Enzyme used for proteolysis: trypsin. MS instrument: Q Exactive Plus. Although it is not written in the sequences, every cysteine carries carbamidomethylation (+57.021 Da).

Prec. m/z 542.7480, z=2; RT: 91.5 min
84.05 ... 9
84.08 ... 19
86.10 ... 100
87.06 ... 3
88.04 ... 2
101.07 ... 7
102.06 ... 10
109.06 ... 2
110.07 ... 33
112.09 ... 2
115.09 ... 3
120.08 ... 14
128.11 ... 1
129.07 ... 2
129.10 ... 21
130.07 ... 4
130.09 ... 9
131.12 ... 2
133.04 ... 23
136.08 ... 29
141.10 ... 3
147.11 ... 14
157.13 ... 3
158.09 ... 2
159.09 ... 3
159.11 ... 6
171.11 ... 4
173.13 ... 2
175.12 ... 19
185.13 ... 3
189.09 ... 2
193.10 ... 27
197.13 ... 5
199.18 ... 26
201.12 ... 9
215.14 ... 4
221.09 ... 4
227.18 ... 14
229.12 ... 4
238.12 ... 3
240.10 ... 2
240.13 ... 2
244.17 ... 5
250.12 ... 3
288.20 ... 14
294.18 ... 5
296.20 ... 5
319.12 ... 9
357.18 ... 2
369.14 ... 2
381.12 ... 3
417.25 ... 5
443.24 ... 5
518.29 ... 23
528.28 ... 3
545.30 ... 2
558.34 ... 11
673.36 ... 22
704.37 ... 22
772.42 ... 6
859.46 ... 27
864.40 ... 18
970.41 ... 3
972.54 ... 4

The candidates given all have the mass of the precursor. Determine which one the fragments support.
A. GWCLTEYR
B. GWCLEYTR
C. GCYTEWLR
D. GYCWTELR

D, GYCWTELR. For the b and y ions, the match counts are 1 for A, 1 for B, 4 for C and 8 for D.

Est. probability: 99%
Identified fragments: 86.10 (imm. L/I), 136.08 (imm. Y), 193.10 (a2), 133.04 (imm. C(cam)), 518.29 (y4), 704.37 (y5), 175.12 (y1), 864.40 (y6), 288.20 (y2), 102.06 (imm. E), 84.05 (imm. E-18), 417.25 (y3), 221.09 (b2), 381.12 (b3), 159.09 (imm. W), 158.09 (y1-17), 112.09 (imm. R-17)